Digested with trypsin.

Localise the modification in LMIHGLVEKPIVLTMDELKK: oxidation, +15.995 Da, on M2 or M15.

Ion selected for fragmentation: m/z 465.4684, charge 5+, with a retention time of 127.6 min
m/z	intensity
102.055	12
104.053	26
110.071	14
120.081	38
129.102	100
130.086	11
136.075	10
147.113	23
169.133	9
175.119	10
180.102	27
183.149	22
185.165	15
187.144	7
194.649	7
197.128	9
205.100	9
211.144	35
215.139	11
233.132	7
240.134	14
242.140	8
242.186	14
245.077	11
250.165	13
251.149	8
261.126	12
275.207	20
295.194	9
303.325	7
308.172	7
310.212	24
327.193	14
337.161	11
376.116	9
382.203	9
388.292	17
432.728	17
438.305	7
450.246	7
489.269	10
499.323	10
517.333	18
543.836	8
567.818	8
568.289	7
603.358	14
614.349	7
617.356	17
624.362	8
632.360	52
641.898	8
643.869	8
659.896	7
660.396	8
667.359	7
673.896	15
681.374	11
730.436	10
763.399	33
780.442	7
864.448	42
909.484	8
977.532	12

Assigned site M2: LM(ox)IHGLVEKPIVLTMDELKK. The fragment evidence, y7++ at 432.728, y6 at 763.399 and y7 at 864.448, agrees with M2 but not with M15.

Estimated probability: 99%
Explained peaks: 102.055 is Imm-E, 104.053 is Imm-M, 110.071 is Imm-H, 129.102 is y1-H2O, 130.086 is y1-NH3, 147.113 is y1, 183.149 is int(PI-CO), 187.144 is int(LT-CO), 194.649 is y3++, 197.128 is b2-CH4SO, 211.144 is int(PI), 215.139 is int(LT), 233.132 is a2, 242.186 is int(LK), 245.077 is int(DE), 250.165 is y4-H2O++, 251.149 is int(IH), 261.126 is b2, 275.207 is y2, 308.172 is y5-NH3++, 310.212 is b3-CH4SO, 376.116 is int(MDE), 382.203 is y6++, 388.292 is y3, 432.728 is y7++, 438.305 is int(KPIV), 489.269 is y8++, 499.323 is y4-H2O, 517.333 is y4, 567.818 is b10++, 568.289 is b5, 614.349 is y5-H2O, 624.362 is b11++, 632.360 is y5, 643.869 is y11++, 673.896 is b12++, 681.374 is b6, 730.436 is b13++, 763.399 is y6, 780.442 is b7, 864.448 is y7, 909.484 is b8, 977.532 is y8